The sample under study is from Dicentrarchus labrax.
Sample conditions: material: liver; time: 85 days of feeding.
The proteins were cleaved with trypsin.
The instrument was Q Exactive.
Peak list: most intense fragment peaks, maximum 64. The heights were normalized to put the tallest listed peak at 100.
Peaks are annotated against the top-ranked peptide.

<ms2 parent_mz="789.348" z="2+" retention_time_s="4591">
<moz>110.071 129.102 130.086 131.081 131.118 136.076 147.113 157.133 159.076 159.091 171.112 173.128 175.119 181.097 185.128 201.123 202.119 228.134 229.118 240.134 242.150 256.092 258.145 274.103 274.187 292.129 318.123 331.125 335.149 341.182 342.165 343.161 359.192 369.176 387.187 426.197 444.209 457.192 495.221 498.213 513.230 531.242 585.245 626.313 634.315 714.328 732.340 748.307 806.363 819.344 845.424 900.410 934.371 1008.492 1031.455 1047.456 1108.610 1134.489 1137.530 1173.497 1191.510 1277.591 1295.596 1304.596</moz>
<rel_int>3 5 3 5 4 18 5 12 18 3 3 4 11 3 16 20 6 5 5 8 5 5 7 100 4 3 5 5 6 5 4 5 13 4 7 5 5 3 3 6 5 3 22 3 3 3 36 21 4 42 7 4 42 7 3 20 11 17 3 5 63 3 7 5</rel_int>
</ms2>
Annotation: a2 = 131.08 | Imm-Y = 136.08 | b2 = 159.08 | IG internal = 171.11 | SL-CO internal = 173.13 | y1 = 175.12 | SL internal = 201.12 | DI internal = 229.12 | IGS-H2O internal = 240.13 | b3-H2O = 256.09 | IGS internal = 258.15 | b3 = 274.10 | y2-NH3 = 318.12 | y2 = 335.15 | GDIG internal = 343.16 | a4 = 359.19 | b4-H2O = 369.18 | b4 = 387.19 | b5-H2O = 426.20 | b5 = 444.21 | y3 = 498.21 | b6-H2O = 513.23 | b6 = 531.24 | y4 = 585.25 | b7-H2O = 626.31 | y5 = 748.31 | y6 = 819.34 | y7 = 934.37 | y8 = 1047.46 | y9 = 1134.49 | y10-H2O = 1173.50 | y10 = 1191.51 | y11 = 1304.60
Proposed peptide: TGDIGSLDAYSYC(cam)R (prob. 0.99)
Modified residues: carbamidomethylation on C13
Formula: C66H100N18O25S
Theoretical neutral mass: 1576.6828 Da
Explained intensity: 73%
Bonds covered: 12 of 13
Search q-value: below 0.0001
Precursor neutral mass: 1576.681 Da
Order taken from the database: T1-G2